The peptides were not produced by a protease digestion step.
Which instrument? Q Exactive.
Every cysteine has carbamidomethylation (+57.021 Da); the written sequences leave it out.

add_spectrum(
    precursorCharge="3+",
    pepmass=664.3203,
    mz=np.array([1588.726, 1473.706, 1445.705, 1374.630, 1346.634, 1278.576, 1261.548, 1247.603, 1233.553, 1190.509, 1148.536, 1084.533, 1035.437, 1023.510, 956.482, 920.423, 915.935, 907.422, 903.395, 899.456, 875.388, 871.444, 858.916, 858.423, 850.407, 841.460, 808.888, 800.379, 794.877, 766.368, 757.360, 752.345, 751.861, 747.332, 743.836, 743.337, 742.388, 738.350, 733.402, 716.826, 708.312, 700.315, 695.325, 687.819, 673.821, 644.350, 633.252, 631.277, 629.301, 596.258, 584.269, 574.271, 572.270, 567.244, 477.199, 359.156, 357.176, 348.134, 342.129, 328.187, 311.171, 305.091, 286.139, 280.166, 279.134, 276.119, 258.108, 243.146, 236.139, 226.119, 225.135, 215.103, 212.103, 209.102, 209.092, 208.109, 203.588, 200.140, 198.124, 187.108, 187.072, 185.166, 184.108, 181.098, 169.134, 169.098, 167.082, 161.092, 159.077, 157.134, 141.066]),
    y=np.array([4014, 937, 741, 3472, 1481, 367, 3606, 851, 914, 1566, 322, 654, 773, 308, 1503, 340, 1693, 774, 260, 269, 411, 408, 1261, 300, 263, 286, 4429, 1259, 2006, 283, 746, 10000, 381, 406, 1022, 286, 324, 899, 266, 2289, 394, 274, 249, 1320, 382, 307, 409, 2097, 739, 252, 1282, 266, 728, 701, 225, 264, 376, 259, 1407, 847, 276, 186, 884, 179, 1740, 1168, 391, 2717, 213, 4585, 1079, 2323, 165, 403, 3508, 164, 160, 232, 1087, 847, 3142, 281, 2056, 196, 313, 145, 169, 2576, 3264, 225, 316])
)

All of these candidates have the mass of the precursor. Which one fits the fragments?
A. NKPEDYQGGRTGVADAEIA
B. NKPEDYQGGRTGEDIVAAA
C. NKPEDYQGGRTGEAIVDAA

Option: C; peptide: NKPEDYQGGRTGEAIVDAA.

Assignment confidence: 99%
Interpreted peaks: 161.092 (y2), 225.135 (b2-H2O), 226.119 (b2-NH3), 243.146 (b2), 258.108 (y3-H2O), 276.119 (y3), 286.139 (internal VDA), 328.187 (internal IVD), 342.129 (internal PED), 357.176 (y4-H2O), 359.156 (internal TGEA), 567.244 (b5-NH3), 584.269 (b5), 633.252 (internal PEDYQ), 708.312 (b13-NH3²⁺), 716.826 (b13²⁺), 743.337 (b14-H2O²⁺), 743.836 (b14-NH3²⁺), 747.332 (b6), 752.345 (b14²⁺), 800.379 (b15-NH3²⁺), 808.888 (b15²⁺), 858.423 (b16²⁺), 875.388 (b7), 907.422 (b17-NH3²⁺), 915.935 (b17²⁺)